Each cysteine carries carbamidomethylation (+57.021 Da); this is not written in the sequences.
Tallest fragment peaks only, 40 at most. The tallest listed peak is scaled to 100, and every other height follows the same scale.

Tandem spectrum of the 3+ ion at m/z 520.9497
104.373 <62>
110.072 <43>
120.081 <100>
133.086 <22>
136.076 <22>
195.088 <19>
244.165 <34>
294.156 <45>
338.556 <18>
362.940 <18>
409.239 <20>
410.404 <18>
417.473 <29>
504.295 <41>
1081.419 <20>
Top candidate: HGVPIIDGFFPHPK - probable
Mods: none; Formula: C76H109N19O17; Precursor mass error: +1.5 ppm; Share of listed intensity explained: 55%; Cleavages seen: 4 of 13; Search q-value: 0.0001; Protein's organism: Bordetella bronchiseptica
Annotated peaks:
| m/z | ion |
|---|---|
| 110.072 | imm. H |
| 120.081 | imm. F |
| 195.088 | b2 |
| 244.165 | y2 |
| 294.156 | b3 |
| 504.295 | b5 |

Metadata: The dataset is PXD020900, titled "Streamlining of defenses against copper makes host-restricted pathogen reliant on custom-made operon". The sample under study is from Bordetella bronchiseptica. Experimental condition: material: cells; medium: Stainer-Scholte medium. Enzymatic digestion was performed using trypsin. Tandem mass spectra were obtained on Q Exactive.